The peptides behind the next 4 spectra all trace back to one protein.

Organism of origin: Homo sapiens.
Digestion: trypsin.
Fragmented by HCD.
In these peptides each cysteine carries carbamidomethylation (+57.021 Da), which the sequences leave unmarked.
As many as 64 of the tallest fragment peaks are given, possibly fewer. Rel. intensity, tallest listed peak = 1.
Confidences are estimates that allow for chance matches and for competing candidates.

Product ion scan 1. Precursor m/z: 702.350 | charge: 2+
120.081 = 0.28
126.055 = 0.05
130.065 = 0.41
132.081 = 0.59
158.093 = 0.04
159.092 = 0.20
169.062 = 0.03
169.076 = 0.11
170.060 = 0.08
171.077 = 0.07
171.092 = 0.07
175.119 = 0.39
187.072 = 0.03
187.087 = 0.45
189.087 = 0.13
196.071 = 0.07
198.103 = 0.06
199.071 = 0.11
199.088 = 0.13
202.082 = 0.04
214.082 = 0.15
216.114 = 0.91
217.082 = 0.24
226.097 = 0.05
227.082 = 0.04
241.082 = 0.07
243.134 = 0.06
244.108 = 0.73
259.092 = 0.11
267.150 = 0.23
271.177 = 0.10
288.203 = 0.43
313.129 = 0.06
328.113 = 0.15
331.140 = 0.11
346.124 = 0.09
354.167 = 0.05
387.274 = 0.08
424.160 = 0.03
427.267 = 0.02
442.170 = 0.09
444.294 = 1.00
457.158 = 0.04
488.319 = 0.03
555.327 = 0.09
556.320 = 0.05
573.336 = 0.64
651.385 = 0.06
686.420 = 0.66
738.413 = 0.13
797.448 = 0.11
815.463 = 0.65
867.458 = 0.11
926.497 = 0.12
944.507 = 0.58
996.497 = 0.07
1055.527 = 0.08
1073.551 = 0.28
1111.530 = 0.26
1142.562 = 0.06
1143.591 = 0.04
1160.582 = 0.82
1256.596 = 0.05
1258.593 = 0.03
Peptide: GWSEEELQ[Deamidated]GVLR - 0.90
Peak labels:
175.119 y1
288.203 y2
387.274 y3
444.294 y4
573.336 y5
686.420 y6
815.463 y7
944.507 y8
1073.551 y9
1160.582 y10
244.108 b2
331.140 b3
158.093 y1-NH3
271.177 y2-NH3
427.267 y4-NH3
797.448 y7-H2O
926.497 y8-H2O
1142.562 y10-H2O
226.097 b2-H2O
313.129 b3-H2O
442.170 b4-H2O
216.114 a2
187.072 int. Q[Deamidated]G
189.087 int. SE-CO
199.071 int. SE-H2O
217.082 int. SE
241.082 int. EE-H2O
243.134 int. EL
259.092 int. EE
328.113 int. SEE-H2O
346.124 int. SEE
159.092 imm W

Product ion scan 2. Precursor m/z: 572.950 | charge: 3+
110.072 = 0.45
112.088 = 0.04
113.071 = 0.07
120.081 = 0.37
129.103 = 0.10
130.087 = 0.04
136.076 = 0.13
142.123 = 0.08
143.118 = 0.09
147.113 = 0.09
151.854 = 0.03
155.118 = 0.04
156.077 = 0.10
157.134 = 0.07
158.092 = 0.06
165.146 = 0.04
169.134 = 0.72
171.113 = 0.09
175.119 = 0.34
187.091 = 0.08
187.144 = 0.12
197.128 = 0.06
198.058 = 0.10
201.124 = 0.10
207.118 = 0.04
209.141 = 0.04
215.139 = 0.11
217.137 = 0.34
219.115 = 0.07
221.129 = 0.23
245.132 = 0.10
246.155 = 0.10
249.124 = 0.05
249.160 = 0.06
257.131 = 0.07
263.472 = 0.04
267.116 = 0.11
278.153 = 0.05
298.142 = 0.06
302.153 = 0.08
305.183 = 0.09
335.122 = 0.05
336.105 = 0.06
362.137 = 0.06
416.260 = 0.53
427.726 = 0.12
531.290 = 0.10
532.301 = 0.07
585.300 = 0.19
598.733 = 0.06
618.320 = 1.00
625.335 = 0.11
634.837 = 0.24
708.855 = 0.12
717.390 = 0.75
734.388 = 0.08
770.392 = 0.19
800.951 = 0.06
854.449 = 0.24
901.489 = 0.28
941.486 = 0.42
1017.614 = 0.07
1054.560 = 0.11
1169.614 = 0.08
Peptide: LGMM[Oxidation]VDLSHVSDAVAR - 0.90 or LGM[Oxidation]MVDLSHVSDAVAR - 0.10
The fragments leave the site open.
Peak labels (first sequence):
175.119 y1
246.155 y2
416.260 y4
531.290 y5
618.320 y6
717.390 y7
854.449 y8
427.726 y8^2
941.486 y9
1054.560 y10
1169.614 y11
585.300 y11^2
634.837 y12^2
171.113 b2
302.153 b3
158.092 y1-NH3
143.118 a2
201.124 int. LS
336.105 int. GMM[Oxidation]
362.137 int. M[Oxidation]VD
110.072 imm H
112.088 imm R-NH3

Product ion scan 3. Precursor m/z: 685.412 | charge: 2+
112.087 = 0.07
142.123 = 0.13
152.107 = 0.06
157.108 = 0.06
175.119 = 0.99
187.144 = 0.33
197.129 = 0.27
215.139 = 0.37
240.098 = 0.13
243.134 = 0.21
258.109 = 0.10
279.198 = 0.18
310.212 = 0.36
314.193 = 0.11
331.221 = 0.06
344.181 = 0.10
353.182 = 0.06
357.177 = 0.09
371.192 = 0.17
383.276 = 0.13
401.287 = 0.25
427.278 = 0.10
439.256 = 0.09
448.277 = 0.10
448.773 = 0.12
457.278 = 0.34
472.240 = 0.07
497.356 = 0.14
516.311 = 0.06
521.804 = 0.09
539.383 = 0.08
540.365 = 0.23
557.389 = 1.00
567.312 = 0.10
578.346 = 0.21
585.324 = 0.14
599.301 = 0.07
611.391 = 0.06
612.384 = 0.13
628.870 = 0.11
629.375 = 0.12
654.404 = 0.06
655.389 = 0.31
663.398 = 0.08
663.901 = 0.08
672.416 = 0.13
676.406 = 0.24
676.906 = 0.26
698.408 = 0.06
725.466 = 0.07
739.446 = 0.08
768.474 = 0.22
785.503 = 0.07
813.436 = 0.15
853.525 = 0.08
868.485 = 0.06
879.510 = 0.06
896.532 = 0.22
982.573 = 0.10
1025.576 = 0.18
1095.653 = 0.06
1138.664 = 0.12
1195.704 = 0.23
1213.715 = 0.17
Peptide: LTLEQIDLIRR - 0.99
Peak labels:
175.119 y1
331.221 y2
557.389 y4
672.416 y5
785.503 y6
457.278 y7^2
521.804 y8^2
578.346 y9^2
628.870 y10^2
215.139 b2
585.324 b5
698.408 b6
813.436 b7
1195.704 b10
157.108 y1-H2O
314.193 y2-NH3
427.278 y3-NH3
540.365 y4-NH3
654.404 y5-H2O
655.389 y5-NH3
768.474 y6-NH3
896.532 y7-NH3
448.277 y7-H2O^2
448.773 y7-NH3^2
1025.576 y8-NH3
1138.664 y9-NH3
197.129 b2-H2O
310.212 b3-H2O
439.256 b4-H2O
567.312 b5-H2O
187.144 a2
676.406 prec-H2O^2
240.098 int. EQ-H2O
243.134 int. LE
258.109 int. EQ
344.181 int. TLE
353.182 int. LEQ-H2O
357.177 int. QID
371.192 int. LEQ
383.276 int. LIR
472.240 int. TLEQ
112.087 imm R-NH3
629.375 y10^2 iso1
676.906 prec-H2O^2 iso1

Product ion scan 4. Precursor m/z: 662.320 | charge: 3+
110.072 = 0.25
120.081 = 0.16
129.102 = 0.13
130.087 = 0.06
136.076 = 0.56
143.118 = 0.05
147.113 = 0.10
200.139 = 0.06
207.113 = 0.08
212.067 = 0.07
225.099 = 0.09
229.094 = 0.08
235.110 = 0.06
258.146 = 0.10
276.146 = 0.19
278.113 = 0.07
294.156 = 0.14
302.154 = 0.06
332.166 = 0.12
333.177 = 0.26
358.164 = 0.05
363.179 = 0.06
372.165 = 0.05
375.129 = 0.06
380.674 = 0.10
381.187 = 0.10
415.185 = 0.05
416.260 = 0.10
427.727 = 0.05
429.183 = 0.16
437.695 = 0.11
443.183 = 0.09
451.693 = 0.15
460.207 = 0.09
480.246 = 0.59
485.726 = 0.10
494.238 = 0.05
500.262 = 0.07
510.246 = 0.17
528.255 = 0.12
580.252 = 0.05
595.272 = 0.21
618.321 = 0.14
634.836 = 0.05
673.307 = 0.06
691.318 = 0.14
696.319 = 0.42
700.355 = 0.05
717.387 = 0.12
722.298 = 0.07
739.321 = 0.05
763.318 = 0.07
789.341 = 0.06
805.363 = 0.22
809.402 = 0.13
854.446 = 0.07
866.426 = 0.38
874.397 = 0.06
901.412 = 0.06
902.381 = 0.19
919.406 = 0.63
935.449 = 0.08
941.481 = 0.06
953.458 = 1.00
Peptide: GVHSFYNNISGLTDFGEK - 0.99
Peak labels:
147.113 y1
333.177 y3
480.246 y4
595.272 y5
696.319 y6
809.402 y7
866.426 y8
953.458 y9
294.156 b3
381.187 b4
528.255 b5
691.318 b6
805.363 b7
919.406 b8
460.207 b8^2
130.087 y1-NH3
258.146 y2-H2O
935.449 y9-H2O
276.146 b3-H2O
363.179 b4-H2O
510.246 b5-H2O
673.307 b6-H2O
902.381 b8-NH3
451.693 b8-NH3^2
129.102 a2
500.262 a5
207.113 int. SF-CO
225.099 int. HS
229.094 int. NN
235.110 int. SF
278.113 int. YN
372.165 int. HSF
110.072 imm H
120.081 imm F
136.076 imm Y

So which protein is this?
Dipeptidase 2 (DPEP2, Q9H4A9).

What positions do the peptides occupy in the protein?
LTLEQIDLIRR (148-158), GVHSFYNNISGLTDFGEK (228-245), LGMMVDLSHVSDAVAR (253-268), GWSEEELQGVLR (379-390).

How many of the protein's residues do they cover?
Of the 486 residues in the protein, the peptides cover 57, or 12%.